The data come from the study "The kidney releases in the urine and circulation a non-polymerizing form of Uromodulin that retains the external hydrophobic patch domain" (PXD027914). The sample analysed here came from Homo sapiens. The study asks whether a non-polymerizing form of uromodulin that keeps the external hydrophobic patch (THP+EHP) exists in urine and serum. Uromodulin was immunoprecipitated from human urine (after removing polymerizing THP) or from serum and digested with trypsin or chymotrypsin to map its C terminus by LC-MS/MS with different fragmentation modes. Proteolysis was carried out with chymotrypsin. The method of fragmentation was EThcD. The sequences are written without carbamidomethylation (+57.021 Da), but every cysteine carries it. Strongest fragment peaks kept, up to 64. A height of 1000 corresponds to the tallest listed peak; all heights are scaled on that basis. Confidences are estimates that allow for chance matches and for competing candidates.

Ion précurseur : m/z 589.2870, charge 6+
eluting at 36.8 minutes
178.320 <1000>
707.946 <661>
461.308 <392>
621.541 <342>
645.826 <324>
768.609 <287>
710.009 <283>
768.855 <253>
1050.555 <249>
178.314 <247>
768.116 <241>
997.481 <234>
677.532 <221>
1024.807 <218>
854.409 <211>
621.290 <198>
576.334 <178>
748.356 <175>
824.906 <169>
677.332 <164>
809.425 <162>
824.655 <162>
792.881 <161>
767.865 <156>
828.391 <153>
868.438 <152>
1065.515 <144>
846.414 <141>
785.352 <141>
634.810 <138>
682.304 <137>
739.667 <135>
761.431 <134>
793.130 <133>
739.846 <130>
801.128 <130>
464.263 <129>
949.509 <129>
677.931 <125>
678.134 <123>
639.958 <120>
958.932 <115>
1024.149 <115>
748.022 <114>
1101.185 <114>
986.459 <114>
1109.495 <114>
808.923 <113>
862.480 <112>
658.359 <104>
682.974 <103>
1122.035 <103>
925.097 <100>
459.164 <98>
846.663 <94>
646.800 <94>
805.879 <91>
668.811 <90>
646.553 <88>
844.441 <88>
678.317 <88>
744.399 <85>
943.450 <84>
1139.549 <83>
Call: TLTKDEYERHNSYTCEATHKTSTSPIVKSF [99%]
Mods: only the fixed ones | Precursor error: -0.0 ppm | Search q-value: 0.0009 | Order not shown by the fragments: T1-K4, E6-Y7, R9-H10, S12-C15, A17-T18, S24-I26, V27-F30
Annotated peaks: c4 at 461.31; z4 at 464.26; c5 at 576.33; c10++ at 645.83; z12++ at 658.36; c16+++ at 682.30; z19+++ at 710.01; c18+++ at 739.67; z14++ at 744.40; z20+++ at 748.02; z20+++ 13C at 748.36; z7 at 761.43; c19+++ at 785.35; z15++ at 808.92; z15++ 13C at 809.43; z8 at 862.48; c7 at 868.44; z9 at 949.51; c8 at 997.48; z10 at 1050.56